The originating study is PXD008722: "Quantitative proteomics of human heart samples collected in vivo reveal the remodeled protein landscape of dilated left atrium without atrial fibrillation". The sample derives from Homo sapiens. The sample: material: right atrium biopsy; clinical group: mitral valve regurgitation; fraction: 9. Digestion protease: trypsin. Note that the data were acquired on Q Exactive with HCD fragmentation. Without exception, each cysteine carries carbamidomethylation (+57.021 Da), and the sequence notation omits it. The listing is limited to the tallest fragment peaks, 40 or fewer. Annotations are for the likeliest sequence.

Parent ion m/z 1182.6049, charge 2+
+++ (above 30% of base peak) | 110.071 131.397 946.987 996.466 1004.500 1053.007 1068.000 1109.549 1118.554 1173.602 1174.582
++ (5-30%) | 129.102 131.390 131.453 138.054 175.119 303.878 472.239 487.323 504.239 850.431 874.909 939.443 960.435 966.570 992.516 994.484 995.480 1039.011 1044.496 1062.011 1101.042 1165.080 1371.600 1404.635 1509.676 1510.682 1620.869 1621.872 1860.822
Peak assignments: 129.102 [y1-H2O], 472.239 [b4], 487.323 [y4], 939.443 [b16²⁺], 946.987 [y16²⁺], 996.466 [b17²⁺], 1004.500 [y17²⁺], 1044.496 [b18-NH3²⁺], 1053.007 [b18²⁺], 1062.011 [y18²⁺], 1101.042 [b19-NH3²⁺], 1109.549 [b19²⁺], 1118.554 [y19²⁺], 1173.602 [prec-H2O²⁺]
Best hit: KLDDSYSEAVRQNEELNLLK, probability 90%
Theoretical neutral mass: 2363.1969 Da
Mass error: -0.7 ppm
Explained intensity: 49%